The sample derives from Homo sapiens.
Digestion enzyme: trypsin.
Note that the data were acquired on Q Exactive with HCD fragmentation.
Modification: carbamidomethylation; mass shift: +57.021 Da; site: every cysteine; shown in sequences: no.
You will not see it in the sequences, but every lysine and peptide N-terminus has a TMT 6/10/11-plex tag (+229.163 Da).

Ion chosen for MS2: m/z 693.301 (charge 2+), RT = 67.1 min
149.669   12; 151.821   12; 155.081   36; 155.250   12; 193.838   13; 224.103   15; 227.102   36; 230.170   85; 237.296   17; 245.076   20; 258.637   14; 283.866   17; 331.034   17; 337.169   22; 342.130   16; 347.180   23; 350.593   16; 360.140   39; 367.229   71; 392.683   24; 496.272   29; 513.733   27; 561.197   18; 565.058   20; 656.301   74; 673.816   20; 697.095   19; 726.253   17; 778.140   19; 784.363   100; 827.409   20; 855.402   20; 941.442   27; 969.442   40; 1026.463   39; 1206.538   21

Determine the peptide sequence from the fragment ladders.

The neutral mass calculated from the precursor m/z 693.301 and charge 2+ is 1384.587 Da.

Starting from a proton (1.007), the b series reads from the N-terminus:
b1 367.229: +366.222 = H with the terminal +229.16
b2 496.272: +129.043 = E
b3 656.301: +160.029 = C(+57.02)
b4 784.363: +128.062 = Q
b5 855.402: +71.039 = A
b6 969.442: +114.040 = N
b7 1026.463: +57.021 = G
From the last b ion to the whole peptide (MH+ - H2O): 341.12 = an open gap

Putting the steps together: HECQANG{341.12}. This is not a full sequence.

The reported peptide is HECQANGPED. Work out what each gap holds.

341.12 = PED (calculated 341.122)
Whole peptide: calculated 1384.588 Da, measured 1384.587.

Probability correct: 99%
Assignments:
| m/z | ion |
|---|---|
| 784.363 | b4 |
| 230.170 | whole tag |
| 656.301 | b3 |
| 367.229 | b1 |
| 969.442 | b6 |
| 1026.463 | b7 |
| 360.140 | y3 |
| 155.081 | internal-GP |
| 227.102 | internal-PE |
| 496.272 | b2 |
| 513.733 | b7++ |
| 941.442 | a6 |
| 245.076 | y2-H2O |
| 827.409 | a5 |
| 855.402 | b5 |
| 342.130 | y3-H2O |